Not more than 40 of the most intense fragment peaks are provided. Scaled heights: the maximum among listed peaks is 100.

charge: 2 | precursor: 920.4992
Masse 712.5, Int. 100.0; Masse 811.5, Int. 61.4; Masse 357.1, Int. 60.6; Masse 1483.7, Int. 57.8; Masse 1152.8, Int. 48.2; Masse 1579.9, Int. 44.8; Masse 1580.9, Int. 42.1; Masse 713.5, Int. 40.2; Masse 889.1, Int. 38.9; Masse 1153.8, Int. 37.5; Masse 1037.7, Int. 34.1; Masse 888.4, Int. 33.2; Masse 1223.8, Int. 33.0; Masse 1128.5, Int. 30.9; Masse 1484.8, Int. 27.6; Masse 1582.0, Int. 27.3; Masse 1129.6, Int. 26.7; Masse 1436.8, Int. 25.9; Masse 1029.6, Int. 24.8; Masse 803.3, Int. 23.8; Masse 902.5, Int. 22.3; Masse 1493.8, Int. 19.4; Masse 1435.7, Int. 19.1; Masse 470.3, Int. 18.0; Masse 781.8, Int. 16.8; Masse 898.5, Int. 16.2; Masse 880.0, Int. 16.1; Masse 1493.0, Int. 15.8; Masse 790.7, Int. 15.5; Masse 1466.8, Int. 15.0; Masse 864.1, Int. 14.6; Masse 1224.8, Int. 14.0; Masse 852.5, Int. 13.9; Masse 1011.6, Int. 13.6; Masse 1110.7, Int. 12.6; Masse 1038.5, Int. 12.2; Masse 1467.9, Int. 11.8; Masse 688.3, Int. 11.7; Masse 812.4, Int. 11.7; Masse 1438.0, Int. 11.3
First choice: IM(+15.99)SGPDADILVGNALPLK [near certain, 99%]
Precursor mass error: +1.4 ppm; Intensity explained: 76%; Bond coverage: 11 of 17; Observed mass: 1838.984 Da; Termini: one end was not made by the enzyme; Stretches of unproven order: P5-D6, G12-A14, P16-K18
Assignments: 357.1 (y3); 470.3 (y4); 688.3 (b7); 712.5 (y7); 713.5 (y7 13C); 790.7 (y16++); 803.3 (b8); 811.5 (y8); 812.4 (y8 13C); 864.1 (y17++); 898.5 (b9-H2O); 1011.6 (b10-H2O); 1029.6 (b10); 1037.7 (y10); 1038.5 (y10 13C); 1110.7 (b11-H2O); 1128.5 (b11); 1129.6 (b11 13C); 1152.8 (y11); 1153.8 (y11 13C); 1223.8 (y12); 1224.8 (y12 13C); 1435.7 (y14); 1466.8 (b15-NH3); 1467.9 (b15-NH3 13C); 1483.7 (b15); 1484.8 (b15 13C); 1493.0 (y15); 1579.9 (y16)

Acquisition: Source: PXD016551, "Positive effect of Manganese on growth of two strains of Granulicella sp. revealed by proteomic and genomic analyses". Material from Granulicella sp. was analysed. Experimental condition: strain: WH15; genome: CP042596; material: cells (cytosolic protein extract); time: day 4 of growth; medium: PSYL5 medium. Proteolysis was carried out with trypsin. Peptides were fragmented with CID and the spectra were recorded on LTQ Orbitrap Velos. MS2 resolution: low (0.5 m/z tolerance).